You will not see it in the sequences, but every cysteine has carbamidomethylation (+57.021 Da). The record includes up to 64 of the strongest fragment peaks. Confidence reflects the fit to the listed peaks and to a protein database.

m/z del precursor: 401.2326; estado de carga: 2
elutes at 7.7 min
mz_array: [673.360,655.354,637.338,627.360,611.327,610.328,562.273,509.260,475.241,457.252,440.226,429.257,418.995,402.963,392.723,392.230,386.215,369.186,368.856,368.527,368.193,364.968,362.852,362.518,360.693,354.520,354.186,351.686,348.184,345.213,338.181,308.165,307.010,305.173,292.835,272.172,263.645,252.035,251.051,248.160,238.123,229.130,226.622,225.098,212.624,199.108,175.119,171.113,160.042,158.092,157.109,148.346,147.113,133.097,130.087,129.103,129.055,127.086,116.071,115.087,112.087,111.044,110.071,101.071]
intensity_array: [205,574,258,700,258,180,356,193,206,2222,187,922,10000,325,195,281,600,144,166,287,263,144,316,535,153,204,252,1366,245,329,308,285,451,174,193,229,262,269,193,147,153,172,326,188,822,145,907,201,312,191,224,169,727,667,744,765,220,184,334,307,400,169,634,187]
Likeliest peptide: RTQAPTK
Confidence: fairly high, 95%
Elemental formula: C33H60N12O11
Theoretical neutral mass: 800.4505 Da
Precursor mass error: +0.2 ppm
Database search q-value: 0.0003
Source protein: Large ribosomal subunit protein eL29 (RPL29, P47914)
Position in protein: 150-156
Species: Homo sapiens
Neutral mass: 800.451 Da
Order not fixed by the main ion series: R1-Q3
Ions assigned:
457.25: b4
429.26: a4
129.10: y1-H2O
130.09: y1-NH3
147.11: y1
627.36: a6
386.22: b3
655.35: b6
112.09: Imm-R-NH3
345.21: y3
392.23: parent-H2O^2+
637.34: b6-H2O
392.72: parent-NH3^2+
101.07: Imm-Q
440.23: b4-NH3
229.13: b4^2+
248.16: y2
369.19: b3-NH3

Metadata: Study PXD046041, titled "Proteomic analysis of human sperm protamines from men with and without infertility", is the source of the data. The analysed material came from Homo sapiens. Conditions of this sample: material: sperm; extract: acid-extracted protamines, gel bands of protamine 1 and 2. Digestion enzyme: trypsin. Acquired on Orbitrap Fusion Lumos.